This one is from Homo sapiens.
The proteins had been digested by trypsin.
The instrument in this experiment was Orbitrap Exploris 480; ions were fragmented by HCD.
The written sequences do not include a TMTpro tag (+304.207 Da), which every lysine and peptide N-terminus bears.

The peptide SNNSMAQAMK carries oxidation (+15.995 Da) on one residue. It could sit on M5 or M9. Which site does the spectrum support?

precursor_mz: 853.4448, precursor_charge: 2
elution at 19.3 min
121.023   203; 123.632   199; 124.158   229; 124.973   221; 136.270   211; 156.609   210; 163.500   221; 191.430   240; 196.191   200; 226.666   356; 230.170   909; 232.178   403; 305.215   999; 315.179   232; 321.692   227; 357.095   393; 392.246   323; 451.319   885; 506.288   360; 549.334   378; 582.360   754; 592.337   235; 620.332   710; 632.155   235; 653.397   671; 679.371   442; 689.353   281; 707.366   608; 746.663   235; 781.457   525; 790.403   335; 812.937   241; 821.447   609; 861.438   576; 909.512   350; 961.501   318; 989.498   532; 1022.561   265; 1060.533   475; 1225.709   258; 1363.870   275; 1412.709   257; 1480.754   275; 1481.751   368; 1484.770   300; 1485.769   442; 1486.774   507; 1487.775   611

Position of the modification: M5. Written out: SNNSM[+15.9949]AQAMK. Checked against y2 at 582.360, y3 at 653.397 and y4 at 781.457: M5 fits, no fit for M9.

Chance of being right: 99%
Peak annotations: whole tag = 305.215, y1 = 451.319, y2 = 582.360, b3 = 620.332, y3 = 653.397, precursor-CH4SO++ = 821.447, b4 = 707.366, b6-CH4SO = 861.438, b7-CH4SO = 989.498, y4 = 781.457, b8-CH4SO = 1060.533, a4 = 679.371, b2 = 506.288, b5-CH4SO = 790.403, b1 = 392.246, b4-H2O = 689.353, y7-CH4SO = 1022.561, a3 = 592.337